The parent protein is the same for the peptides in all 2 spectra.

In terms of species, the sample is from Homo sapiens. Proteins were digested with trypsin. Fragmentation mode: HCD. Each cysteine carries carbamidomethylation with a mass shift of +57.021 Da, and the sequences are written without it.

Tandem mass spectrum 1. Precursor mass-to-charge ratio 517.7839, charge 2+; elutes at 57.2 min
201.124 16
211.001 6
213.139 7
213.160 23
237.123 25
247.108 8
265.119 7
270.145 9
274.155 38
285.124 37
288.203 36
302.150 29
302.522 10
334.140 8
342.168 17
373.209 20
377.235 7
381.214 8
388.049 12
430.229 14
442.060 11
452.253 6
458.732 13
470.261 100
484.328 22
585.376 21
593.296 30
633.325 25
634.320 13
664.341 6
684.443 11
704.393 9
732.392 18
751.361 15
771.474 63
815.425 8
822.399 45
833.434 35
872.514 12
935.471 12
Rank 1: VLASAPDFSK, probability 90%
Peaks accounted for:
822.40: y8
593.30: y5
213.16: b2
751.36: y7
381.21: y3
664.34: y6

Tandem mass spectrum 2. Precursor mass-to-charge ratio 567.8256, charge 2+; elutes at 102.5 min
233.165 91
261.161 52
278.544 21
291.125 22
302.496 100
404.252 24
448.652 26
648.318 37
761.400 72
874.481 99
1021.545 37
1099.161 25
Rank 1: IFLLEDGSLK, probability 99%
Peaks accounted for:
874.48: y8
233.17: a2
761.40: y7
261.16: b2
648.32: y6
1021.55: y9
404.25: y4

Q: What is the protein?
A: Contactin-6 (CNTN6, Q9UQ52).

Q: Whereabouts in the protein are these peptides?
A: VLASAPDFSK (403-412), IFLLEDGSLK (456-465).

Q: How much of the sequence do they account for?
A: In residues: 20 of 1028, or 2%.